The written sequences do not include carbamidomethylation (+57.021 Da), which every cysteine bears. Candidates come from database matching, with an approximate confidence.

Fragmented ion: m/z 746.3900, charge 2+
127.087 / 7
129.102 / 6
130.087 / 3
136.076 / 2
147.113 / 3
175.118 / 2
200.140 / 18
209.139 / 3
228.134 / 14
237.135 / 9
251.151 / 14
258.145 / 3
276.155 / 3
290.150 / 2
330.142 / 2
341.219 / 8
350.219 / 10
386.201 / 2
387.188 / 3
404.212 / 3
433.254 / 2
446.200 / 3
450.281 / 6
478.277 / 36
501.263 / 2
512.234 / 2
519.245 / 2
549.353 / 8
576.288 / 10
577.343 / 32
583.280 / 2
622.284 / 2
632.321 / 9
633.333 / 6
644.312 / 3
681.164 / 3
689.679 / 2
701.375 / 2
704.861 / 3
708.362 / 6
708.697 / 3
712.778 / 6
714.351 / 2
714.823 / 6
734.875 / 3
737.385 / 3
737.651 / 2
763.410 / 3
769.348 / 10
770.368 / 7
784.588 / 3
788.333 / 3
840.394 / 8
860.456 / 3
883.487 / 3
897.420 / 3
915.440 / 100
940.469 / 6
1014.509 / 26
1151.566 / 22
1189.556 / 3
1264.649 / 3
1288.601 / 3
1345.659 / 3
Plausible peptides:
1) NILHVPADLDQEK, very high
Modifications: none
Cleavages seen: 9 of 12
Protein match: Protein timeless homolog (TIMELESS, Q9UNS1)
Organism: Homo sapiens
Residues the ladder does not order: N1-I2, P6-D8
Assignments: 915.440 -> y8, 478.277 -> b4, 577.343 -> b5, 1014.509 -> y9, 1151.566 -> y10, 200.140 -> a2, 251.151 -> internal-LH, 228.134 -> b2, 350.219 -> internal-LHV, 576.288 -> y10++, 632.321 -> y5, 237.135 -> internal-HV, 341.219 -> b3, 549.353 -> a5, 450.281 -> a4, 129.102 -> y1-H2O, 209.139 -> internal-HV-CO, 897.420 -> y8-H2O, 1264.649 -> y11, 147.113 -> y1, 1345.659 -> b12, 404.212 -> y3, 276.155 -> y2, 258.145 -> y2-H2O, 860.456 -> b8, 387.188 -> y3-NH3, 130.087 -> y1-NH3, 737.385 -> p-H2O++, 519.245 -> y4, 512.234 -> internal-PADLD, 386.201 -> y3-H2O

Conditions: Source species: Homo sapiens. Sample conditions: run type: fraction series; strain: HEK293; material: cells; fraction: 10. The protein sample was treated with trypsin for digestion. For these spectra the fragmentation method was HCD.